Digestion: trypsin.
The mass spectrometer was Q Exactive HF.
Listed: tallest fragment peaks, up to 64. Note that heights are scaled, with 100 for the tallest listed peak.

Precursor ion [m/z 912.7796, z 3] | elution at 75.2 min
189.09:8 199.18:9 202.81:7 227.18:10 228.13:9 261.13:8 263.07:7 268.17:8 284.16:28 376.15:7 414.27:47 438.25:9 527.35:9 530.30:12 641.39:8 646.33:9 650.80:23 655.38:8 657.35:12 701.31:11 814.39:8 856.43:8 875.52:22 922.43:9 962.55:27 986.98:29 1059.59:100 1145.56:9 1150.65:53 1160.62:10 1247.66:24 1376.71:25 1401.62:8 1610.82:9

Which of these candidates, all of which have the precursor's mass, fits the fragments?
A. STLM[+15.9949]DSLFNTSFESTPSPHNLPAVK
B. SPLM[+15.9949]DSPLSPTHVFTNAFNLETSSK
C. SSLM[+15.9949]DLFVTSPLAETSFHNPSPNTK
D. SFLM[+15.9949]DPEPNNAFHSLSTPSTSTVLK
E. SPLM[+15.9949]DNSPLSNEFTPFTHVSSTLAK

A, peptide STLM[+15.9949]DSLFNTSFESTPSPHNLPAVK. The counts of b and y ions that match are 15 for A, 0 for B, 0 for C, 0 for D and 0 for E.

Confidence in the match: near certain, 99%
What each peak is: b2 (189.09); int NL (228.13); int LM[+15.9949] (261.13); int M[+15.9949]D (263.07); int PAV (268.17); b3-18 (284.16); int LM[+15.9949]D (376.15); y4 (414.27); y8^2 (438.25); y5 (527.35); y10^2 (530.30); y6 (641.39); int PSPHNL (646.33); y16^2 (856.43); y8 (875.52); y9 (962.55); y18^2 (986.98); y10 (1059.59); y11 (1160.62); y12 (1247.66); y13 (1376.71); y15 (1610.82)